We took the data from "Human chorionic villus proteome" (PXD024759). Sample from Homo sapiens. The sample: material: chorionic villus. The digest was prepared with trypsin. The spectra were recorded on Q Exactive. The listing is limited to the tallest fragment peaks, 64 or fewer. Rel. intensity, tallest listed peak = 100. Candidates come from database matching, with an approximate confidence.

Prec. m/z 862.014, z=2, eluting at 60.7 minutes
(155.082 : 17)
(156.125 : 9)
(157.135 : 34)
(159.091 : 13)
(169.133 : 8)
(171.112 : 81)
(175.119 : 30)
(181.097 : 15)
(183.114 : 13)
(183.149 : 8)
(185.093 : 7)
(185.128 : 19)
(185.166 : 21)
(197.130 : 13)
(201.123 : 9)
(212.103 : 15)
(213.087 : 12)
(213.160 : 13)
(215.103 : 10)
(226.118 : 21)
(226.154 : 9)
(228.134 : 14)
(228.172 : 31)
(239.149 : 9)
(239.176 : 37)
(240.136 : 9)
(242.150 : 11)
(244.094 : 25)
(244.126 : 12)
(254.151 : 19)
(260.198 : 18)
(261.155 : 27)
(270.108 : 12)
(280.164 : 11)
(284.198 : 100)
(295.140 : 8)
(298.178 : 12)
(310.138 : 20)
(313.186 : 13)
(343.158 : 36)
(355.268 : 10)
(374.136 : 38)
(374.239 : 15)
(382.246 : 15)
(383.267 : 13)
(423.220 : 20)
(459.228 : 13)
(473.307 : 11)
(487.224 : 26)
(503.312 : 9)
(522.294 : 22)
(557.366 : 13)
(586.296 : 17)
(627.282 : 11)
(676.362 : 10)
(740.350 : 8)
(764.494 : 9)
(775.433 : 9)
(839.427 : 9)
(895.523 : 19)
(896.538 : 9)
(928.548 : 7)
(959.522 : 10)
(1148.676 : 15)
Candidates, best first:
1) VAIVKPGVPM(+15.99)EIVLNK, 90%
Modifications: oxidation on M10 | Elemental formula: C79H139N19O21S | Calculated monoisotopic mass: 1722.0114 Da | From protein: Hypoxia up-regulated protein 1 (HYOU1, Q9Y4L1) | Position in protein: 47-62 | Organism: Homo sapiens | Precursor neutral mass: 1722.013 Da | Stretches of unproven order: V1-A2, K5-V8, P9-I12, N15-K16
Marked peaks:
(155.082 : 17) unassigned
(156.125 : 9) unassigned
(157.135 : 34) unassigned
(159.091 : 13) unassigned
(169.133 : 8) unassigned
(171.112 : 81) b2
(175.119 : 30) unassigned
(181.097 : 15) unassigned
(183.114 : 13) unassigned
(183.149 : 8) unassigned
(185.093 : 7) unassigned
(185.128 : 19) unassigned
(185.166 : 21) unassigned
(197.130 : 13) unassigned
(201.123 : 9) unassigned
(212.103 : 15) unassigned
(213.087 : 12) unassigned
(213.160 : 13) unassigned
(215.103 : 10) unassigned
(226.118 : 21) unassigned
(226.154 : 9) unassigned
(228.134 : 14) unassigned
(228.172 : 31) unassigned
(239.149 : 9) unassigned
(239.176 : 37) unassigned
(240.136 : 9) unassigned
(242.150 : 11) unassigned
(244.094 : 25) unassigned
(244.126 : 12) y2-NH3
(254.151 : 19) internal-PGV
(260.198 : 18) unassigned
(261.155 : 27) y2
(270.108 : 12) unassigned
(280.164 : 11) unassigned
(284.198 : 100) b3
(295.140 : 8) unassigned
(298.178 : 12) unassigned
(310.138 : 20) unassigned
(313.186 : 13) unassigned
(343.158 : 36) unassigned
(355.268 : 10) a4
(374.136 : 38) internal-PM(+15.99)E
(374.239 : 15) y3
(382.246 : 15) internal-VKPG
(383.267 : 13) b4
(423.220 : 20) unassigned
(459.228 : 13) unassigned
(473.307 : 11) y4
(487.224 : 26) internal-PM(+15.99)EI
(503.312 : 9) unassigned
(522.294 : 22) unassigned
(557.366 : 13) unassigned
(586.296 : 17) unassigned
(627.282 : 11) internal-PGVPM(+15.99)E
(676.362 : 10) unassigned
(740.350 : 8) unassigned
(764.494 : 9) b8
(775.433 : 9) unassigned
(839.427 : 9) unassigned
(895.523 : 19) y8-CH4SO
(896.538 : 9) unassigned
(928.548 : 7) unassigned
(959.522 : 10) y8
(1148.676 : 15) unassigned